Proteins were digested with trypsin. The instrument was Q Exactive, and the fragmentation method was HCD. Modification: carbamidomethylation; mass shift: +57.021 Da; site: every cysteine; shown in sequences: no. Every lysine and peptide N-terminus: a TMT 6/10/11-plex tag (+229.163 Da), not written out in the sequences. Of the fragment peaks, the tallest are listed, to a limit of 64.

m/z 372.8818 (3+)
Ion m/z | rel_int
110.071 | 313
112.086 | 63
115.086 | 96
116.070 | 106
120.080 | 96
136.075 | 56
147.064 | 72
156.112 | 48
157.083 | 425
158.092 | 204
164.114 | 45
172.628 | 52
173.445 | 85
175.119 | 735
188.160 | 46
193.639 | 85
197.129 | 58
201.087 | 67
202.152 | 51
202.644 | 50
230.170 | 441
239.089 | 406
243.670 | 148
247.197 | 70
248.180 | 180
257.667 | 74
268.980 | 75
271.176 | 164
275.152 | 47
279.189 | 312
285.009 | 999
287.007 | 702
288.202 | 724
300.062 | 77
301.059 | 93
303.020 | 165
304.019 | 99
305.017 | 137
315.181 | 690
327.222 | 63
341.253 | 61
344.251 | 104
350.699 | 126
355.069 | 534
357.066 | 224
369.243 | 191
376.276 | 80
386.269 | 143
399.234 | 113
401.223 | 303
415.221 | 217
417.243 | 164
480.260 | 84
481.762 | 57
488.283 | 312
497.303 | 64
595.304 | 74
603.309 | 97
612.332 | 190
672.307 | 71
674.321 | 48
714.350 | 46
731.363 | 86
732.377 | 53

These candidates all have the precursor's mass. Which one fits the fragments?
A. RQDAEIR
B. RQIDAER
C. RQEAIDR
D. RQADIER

Selected: A, RQDAEIR. A count of matched b and y ions gives 12 for A, 6 for B, 6 for C and 8 for D.

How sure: 0.99
Matched peaks: R-NH3 immonium at 112.086 | y1-NH3 at 158.092 | y1 at 175.119 | b1²⁺ at 193.639 | whole tag at 230.170 | b2²⁺ at 257.667 | y2-NH3 at 271.176 | y2 at 288.202 | b3²⁺ at 315.181 | b4²⁺ at 350.699 | b1 at 386.269 | y3-H2O at 399.234 | b5²⁺ at 415.221 | y3 at 417.243 | y4 at 488.283 | b2-NH3 at 497.303 | y5 at 603.309 | b3-NH3 at 612.332 | y6 at 731.363